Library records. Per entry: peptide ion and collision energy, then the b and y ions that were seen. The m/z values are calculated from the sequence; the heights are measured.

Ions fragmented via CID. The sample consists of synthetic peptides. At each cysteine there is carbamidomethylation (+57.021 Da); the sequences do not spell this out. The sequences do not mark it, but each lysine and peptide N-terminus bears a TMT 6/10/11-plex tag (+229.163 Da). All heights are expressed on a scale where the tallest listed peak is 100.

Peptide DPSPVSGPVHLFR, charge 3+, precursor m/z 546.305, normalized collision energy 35
175.119|4.00%[y1] 286.669|23.00%[y4 2+]
322.187|16.00%[y2] 336.203|1.00%[y5 2+]
345.197|28.00%[b1] 384.729|33.01%[y6 2+]
413.240|37.99%[y7 2+] 435.271|27.00%[y3]
442.250|3.00%[b2] 456.756|56.98%[y8 2+]
506.290|1.00%[y9 2+] 529.282|100.00%[b3]
554.817|15.00%[y10 2+] 572.330|39.99%[y4]
598.333|3.00%[y11 2+] 601.822|28.00%[b10 2+]
626.335|1.00%[b4] 646.859|18.01%[y12 2+]
658.364|20.00%[b11 2+] 671.399|10.00%[y5]
725.403|46.00%[b5] 768.452|43.99%[y6]
812.435|20.00%[b6] 825.473|33.01%[y7]
869.457|22.00%[b7] 912.505|64.99%[y8]
1011.573|5.00%[y9] 1065.578|4.00%[b9]

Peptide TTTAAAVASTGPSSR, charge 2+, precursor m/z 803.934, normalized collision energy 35
262.151|10.00%[y2] 331.218|27.00%[b1]
349.183|2.00%[y3] 431.225|5.00%[y9 2+]
432.266|21.00%[b2] 446.236|10.00%[y4]
503.257|20.00%[y5] 533.313|27.00%[b3]
588.304|2.00%[y13 2+] 604.350|64.99%[b4]
675.387|73.00%[b5] 691.337|35.01%[y7]
746.425|91.02%[b6] 762.374|68.99%[y8]
845.493|73.00%[b7] 861.442|50.98%[y9]
916.530|60.01%[b8] 932.480|68.02%[y10]
1003.517|100.00%[y11] 1074.554|54.00%[y12]
1104.610|5.00%[b10] 1161.631|10.00%[b11]
1175.601|50.00%[y13] 1258.684|10.00%[b12]
1276.649|68.02%[y14] 1345.716|14.00%[b13]
1432.748|10.00%[b14]

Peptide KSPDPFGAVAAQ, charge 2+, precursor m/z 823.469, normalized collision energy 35
565.834|5.00%[b6 2+] 587.428|7.00%[b1]
594.345|7.00%[b7 2+] 629.863|46.00%[b8 2+]
674.460|3.00%[b2] 679.398|75.00%[b9 2+]
714.916|100.00%[b10 2+] 750.435|93.99%[b11 2+]
760.399|31.01%[y8] 886.540|62.01%[b4]
972.479|1.00%[y10] 1059.510|2.00%[y11]
1130.661|4.00%[b6] 1187.682|2.00%[b7]
1258.720|5.00%[b8] 1357.788|5.00%[b9]
1428.825|1.00%[b10] 1499.862|1.00%[b11]

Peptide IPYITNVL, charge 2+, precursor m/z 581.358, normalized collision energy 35
343.254|40.02%[b1] 446.261|20.01%[y4]
559.345|40.02%[y5] 716.454|80.04%[b4]
817.502|20.01%[b5] 819.461|60.01%[y7]
931.545|100.00%[b6]

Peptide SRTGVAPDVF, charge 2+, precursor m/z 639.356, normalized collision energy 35
265.155|1.00%[y2] 401.243|2.00%[b6 2+]
449.769|5.00%[b7 2+] 477.234|3.00%[y4]
507.283|100.00%[b8 2+] 548.271|3.00%[y5]
556.817|27.00%[b9 2+] 574.351|1.00%[b3]
730.441|2.00%[b5] 801.478|6.00%[b6]
898.531|1.00%[b7] 1013.558|2.00%[b8]

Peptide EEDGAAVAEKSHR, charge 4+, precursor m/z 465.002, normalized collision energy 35
175.119|3.00%[y1] 312.178|1.00%[y2]
319.521|8.00%[y6 3+] 352.543|31.01%[y7 3+]
359.213|1.00%[b1] 376.223|45.00%[y8 3+]
378.738|10.00%[y4 2+] 399.210|5.00%[y3]
399.902|8.00%[y9 3+] 418.909|9.00%[y10 3+]
443.259|39.99%[y5 2+] 457.251|2.00%[y11 3+]
478.777|100.00%[y6 2+] 488.255|3.00%[b2]
528.312|87.99%[y7 2+] 561.630|2.00%[b12 3+]
563.830|73.00%[y8 2+] 599.349|7.00%[y9 2+]
603.282|3.00%[b3] 627.859|3.00%[y10 2+]
660.304|21.00%[b4] 731.341|32.01%[b5]
802.378|34.01%[b6] 901.446|1.00%[b7]

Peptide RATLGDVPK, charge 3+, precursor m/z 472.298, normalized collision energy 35
237.168|9.00%[y2 2+] 364.734|1.00%[b5 2+]
376.276|17.00%[y1] 386.271|3.00%[b1]
422.248|100.00%[b6 2+] 457.308|10.00%[b2]
520.309|1.00%[b8 2+] 572.397|20.00%[y3]
843.489|3.00%[b6] 942.557|3.00%[b7]